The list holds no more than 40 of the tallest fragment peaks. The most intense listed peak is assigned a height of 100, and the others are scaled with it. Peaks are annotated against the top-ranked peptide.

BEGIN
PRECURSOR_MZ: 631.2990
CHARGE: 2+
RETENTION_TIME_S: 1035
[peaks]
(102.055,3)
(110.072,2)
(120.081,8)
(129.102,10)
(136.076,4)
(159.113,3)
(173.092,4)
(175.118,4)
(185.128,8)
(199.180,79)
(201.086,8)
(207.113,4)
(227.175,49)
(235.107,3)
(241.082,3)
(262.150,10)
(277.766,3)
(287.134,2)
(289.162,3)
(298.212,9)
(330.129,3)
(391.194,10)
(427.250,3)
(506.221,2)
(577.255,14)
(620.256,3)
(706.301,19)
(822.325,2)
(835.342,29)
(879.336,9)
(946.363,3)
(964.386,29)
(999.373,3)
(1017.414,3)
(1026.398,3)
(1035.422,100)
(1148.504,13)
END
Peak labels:
102.055 imm. E
173.092 AE-28 internal
175.118 y1
185.128 LA internal
199.180 a2
201.086 AE internal
227.175 b2
262.150 y2
298.212 b3
330.129 AEE internal
391.194 y3
427.250 b4
506.221 y4
577.255 y5
706.301 y6
835.342 y7
946.363 y8-18
964.386 y8
1017.414 y9-18
1035.422 y9
1148.504 y10
Putative peptide: ILAEEEADESR
ID confidence: 0.99
PTMs: none
Monoisotopic mass: 1260.5834 Da
Precursor mass error: +0.1 ppm
Bonds covered: 10 of 10
From protein: Uncharacterized protein (NEZAVI_LOCUS848, A0A9P0E0E1)
Species: Nezara viridula
Order not shown by the fragments: none

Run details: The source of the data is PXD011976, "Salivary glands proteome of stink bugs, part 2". organism=Nezara viridula. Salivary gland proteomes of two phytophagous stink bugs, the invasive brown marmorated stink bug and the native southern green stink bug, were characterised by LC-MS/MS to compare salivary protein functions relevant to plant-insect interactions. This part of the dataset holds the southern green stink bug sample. Experimental condition: material: salivary glands; sex and stage: mature female; extract: soluble protein extract, trypsin digest. Enzyme: trypsin. Measurements were performed with Q Exactive Plus as the instrument.